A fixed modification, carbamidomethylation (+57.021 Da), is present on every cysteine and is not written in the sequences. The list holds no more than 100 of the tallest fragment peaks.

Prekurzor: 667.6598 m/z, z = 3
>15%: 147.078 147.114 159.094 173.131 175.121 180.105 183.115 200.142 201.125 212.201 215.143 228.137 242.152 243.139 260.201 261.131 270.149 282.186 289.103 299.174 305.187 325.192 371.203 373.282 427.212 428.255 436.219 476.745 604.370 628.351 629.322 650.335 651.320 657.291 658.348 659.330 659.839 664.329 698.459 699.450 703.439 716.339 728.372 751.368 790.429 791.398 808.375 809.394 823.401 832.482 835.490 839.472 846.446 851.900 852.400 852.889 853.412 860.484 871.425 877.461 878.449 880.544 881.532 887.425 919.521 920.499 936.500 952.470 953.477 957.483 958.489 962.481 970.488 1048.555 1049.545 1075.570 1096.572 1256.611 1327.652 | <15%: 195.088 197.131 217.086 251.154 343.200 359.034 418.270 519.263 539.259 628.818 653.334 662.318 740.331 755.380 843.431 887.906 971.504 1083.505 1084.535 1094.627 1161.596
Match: GGLASCGAACCTHPLDLLK
Assignment confidence: very strong
PTMs: only the fixed ones | Elemental formula: C82H137N25O27S3 | Monoisotopic mass: 1999.9278 Da | Explained intensity: 31% | Bond coverage: 12 of 18 | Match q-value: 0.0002 | From protein: Mitochondrial dicarboxylate carrier (SLC25A10, Q9UBX3) | Protein positions: 13-31 | Specificity: one end was not made by the enzyme | Stretches of unproven order: G1-L3, G7-A8, C11-T12, P14-D16
Assigned peaks:
* 147.114 = y1
* 200.142 = a3
* 228.137 = b3
* 242.152 = int GLA
* 260.201 = y2
* 299.174 = b4
* 373.282 = y3
* 628.818 = y10++
* 629.322 = y10++ M+1
* 664.329 = y11++
* 698.459 = y6
* 728.372 = y13++
* 808.375 = y14++
* 835.490 = y7
* 851.900 = y15++
* 852.400 = y15++ M+1
* 887.425 = y16++
* 919.521 = y8-NH3
* 1096.572 = y9
* 1256.611 = y10
* 1327.652 = y11

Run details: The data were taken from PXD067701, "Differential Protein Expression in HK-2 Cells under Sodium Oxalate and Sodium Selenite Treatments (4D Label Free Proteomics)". The sample analysed here came from Homo sapiens. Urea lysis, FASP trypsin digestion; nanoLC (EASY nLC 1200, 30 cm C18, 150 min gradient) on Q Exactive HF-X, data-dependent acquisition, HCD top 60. The sample: strain: HK-2; material: cells. Digestion was done with trypsin. The data were collected using HCD fragmentation.